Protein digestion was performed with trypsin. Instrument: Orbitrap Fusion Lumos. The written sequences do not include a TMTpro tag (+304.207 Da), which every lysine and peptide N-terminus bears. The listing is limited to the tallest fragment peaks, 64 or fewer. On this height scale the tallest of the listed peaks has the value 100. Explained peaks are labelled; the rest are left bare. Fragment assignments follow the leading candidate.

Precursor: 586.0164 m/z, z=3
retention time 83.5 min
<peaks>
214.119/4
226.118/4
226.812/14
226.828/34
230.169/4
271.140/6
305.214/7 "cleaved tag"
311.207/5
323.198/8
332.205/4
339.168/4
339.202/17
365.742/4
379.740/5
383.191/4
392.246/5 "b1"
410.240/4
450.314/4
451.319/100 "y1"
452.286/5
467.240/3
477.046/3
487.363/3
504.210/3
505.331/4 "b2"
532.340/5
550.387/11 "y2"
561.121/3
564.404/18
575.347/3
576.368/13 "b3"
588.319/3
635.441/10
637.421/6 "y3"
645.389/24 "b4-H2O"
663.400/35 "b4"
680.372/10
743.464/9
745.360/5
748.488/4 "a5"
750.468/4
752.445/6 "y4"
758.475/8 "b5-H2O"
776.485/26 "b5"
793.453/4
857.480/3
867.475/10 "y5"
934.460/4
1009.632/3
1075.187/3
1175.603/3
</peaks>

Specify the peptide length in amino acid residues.
Peptide length = 11 residues.

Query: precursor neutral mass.
With 1.00728 as the proton mass, (m/z − 1.00728) × 3 = 1755.027 Da.

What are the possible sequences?
SIASLIDDSVK
Match confidence: firm, 99%

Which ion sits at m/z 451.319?
The ion y1 gives the peak at m/z 451.319; it corresponds to the last residue (K), charge 1+.

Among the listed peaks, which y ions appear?
y1, y2, y3, y4 and y5.

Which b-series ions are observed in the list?
b1, b2, b3, b4 and b5.